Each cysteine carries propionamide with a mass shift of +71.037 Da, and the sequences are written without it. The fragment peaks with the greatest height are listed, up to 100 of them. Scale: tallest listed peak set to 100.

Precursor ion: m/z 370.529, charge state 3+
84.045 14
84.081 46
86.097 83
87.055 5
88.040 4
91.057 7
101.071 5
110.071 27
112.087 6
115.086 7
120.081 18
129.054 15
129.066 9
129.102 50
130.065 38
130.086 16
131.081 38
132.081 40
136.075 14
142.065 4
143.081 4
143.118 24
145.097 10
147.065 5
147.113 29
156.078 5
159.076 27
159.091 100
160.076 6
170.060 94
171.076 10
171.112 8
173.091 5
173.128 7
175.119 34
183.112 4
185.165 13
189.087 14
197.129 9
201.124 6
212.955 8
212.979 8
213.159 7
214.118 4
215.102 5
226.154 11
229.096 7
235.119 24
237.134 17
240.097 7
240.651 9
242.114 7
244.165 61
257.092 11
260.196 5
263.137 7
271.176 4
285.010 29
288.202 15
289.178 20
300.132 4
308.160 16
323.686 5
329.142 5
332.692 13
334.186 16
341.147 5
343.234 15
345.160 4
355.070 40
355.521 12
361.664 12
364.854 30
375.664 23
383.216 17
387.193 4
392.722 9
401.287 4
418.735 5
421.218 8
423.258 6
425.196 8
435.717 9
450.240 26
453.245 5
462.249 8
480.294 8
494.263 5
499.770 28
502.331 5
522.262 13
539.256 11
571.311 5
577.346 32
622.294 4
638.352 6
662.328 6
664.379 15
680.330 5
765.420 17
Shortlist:
* WSATSPHVPK	0.99
PTMs: none; Calculated mass: 1108.5665 Da; Share of listed intensity explained: 35%; Cleavages seen: 9 of 9; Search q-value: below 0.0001; From protein: Plasminogen (PLG, P06868)
Marked peaks:
  84.081 imm(K-NH3)
  110.071 imm(H)
  129.102 y1-H2O+
  130.086 y1-NH3+
  147.113 y1+
  159.091 imm(W)
  226.154 y2-H2O+
  240.651 y4++
  244.165 y2+
  289.178 y5++
  323.686 y6-H2O++
  332.692 y6++
  334.186 internal PHV
  343.234 y3+
  345.160 b3+
  364.854 parent-NH3+++
  383.216 y7++
  418.735 y8++
  421.218 internal SPHV
  453.245 y9-H2O++
  462.249 y9++
  480.294 y4+
  577.346 y5+
  664.379 y6+
  765.420 y7+

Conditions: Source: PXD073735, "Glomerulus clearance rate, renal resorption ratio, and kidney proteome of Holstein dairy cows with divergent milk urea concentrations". The material is from Bos taurus. The sample: strain: German Holstein; material: kidney cortex and medulla; medium: total mixed ration, 15% crude protein. Proteins were subjected to digestion with trypsin. Source instrument: Q Exactive HF.